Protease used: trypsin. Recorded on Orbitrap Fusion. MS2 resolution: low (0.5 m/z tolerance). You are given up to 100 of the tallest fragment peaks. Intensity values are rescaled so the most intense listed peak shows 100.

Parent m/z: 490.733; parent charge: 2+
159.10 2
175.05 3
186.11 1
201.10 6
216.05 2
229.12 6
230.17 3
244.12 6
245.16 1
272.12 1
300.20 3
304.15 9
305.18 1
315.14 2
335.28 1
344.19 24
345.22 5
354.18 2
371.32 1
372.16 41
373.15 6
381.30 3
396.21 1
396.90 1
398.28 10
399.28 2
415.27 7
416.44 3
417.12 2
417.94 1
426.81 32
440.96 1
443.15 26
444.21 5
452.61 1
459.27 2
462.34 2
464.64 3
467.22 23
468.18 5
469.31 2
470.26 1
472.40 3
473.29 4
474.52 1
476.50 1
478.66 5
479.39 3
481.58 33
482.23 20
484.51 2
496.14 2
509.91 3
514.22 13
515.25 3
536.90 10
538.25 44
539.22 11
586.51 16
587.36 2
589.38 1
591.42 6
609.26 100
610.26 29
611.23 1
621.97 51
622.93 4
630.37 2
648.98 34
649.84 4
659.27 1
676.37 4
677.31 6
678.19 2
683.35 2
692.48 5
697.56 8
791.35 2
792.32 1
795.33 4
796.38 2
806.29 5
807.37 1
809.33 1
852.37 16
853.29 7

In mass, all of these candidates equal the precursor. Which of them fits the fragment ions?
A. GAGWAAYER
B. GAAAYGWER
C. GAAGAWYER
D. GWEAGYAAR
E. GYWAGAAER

Answer: A
A count of matched b and y ions gives 16 for A, 7 for B, 9 for C, 7 for D and 6 for E.

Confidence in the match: 0.99
Peak labels: 175.05 is y(1); 304.15 is y(2); 467.22 is y(3); 538.25 is y(4); 609.26 is y(5); 795.33 is y(6); 398.28 is y(6)++; 852.37 is y(7); 426.81 is y(7)++; 372.16 is b(4); 443.15 is b(5); 514.22 is b(6); 677.31 is b(7); 806.29 is b(8); 354.18 is b(4)-H2O; 344.19 is a(4); 481.58 is precursor-H2O++; 159.10 is imm(W); 373.15 is b(4) isotope; 444.21 is b(5) isotope; 468.18 is y(3) isotope; 515.25 is b(6) isotope; 539.22 is y(4) isotope; 610.26 is y(5) isotope; 678.19 is b(7) isotope; 796.38 is y(6) isotope; 807.37 is b(8) isotope; 853.29 is y(7) isotope